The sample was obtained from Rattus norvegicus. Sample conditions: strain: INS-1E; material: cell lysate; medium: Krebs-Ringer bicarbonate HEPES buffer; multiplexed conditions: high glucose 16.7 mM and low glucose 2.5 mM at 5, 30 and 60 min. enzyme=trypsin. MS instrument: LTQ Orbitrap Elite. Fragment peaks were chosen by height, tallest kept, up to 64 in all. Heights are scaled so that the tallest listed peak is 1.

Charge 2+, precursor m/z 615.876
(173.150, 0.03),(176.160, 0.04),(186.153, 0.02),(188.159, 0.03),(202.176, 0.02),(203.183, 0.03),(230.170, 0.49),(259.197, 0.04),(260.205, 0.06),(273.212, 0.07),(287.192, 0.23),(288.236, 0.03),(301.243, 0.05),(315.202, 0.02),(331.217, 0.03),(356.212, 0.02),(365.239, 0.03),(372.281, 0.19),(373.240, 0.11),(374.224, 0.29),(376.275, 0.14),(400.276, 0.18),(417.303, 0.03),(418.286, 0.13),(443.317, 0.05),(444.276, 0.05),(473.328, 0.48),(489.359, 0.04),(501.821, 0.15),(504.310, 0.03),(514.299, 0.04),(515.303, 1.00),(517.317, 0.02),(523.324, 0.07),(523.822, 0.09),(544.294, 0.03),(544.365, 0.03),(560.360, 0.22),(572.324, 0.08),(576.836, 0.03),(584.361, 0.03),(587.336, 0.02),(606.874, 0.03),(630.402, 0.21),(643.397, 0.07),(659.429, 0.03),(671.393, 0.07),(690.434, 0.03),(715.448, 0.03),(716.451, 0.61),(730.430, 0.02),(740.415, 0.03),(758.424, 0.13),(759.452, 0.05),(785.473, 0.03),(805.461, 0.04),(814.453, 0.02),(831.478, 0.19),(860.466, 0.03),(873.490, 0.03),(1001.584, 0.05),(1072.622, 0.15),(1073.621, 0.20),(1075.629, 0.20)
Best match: [+229.1629]-DQVVSPK[+229.1629], probability 90%
PTMs: a TMT 6/10/11-plex tag on the N-terminus and a TMT 6/10/11-plex tag on K7
Chemical formula: C49[13C]8H97N11[15N]2O16
Calculated monoisotopic mass: 1229.7385 Da
Explained intensity: 25%
Bonds covered: 4 of 6
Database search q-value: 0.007
Organism: Rattus norvegicus
Neutral mass: 1229.737 Da
Residues whose order the peaks leave open: D1-V3
Labelled peaks:
tag ion: 230.170
y1: 376.275
y2: 473.328
y3: 560.360
b3: 572.324
p-H2O 2+: 606.874
a4: 643.397
y4: 659.429
b4: 671.393
a5: 730.430
b5-H2O: 740.415
b5: 758.424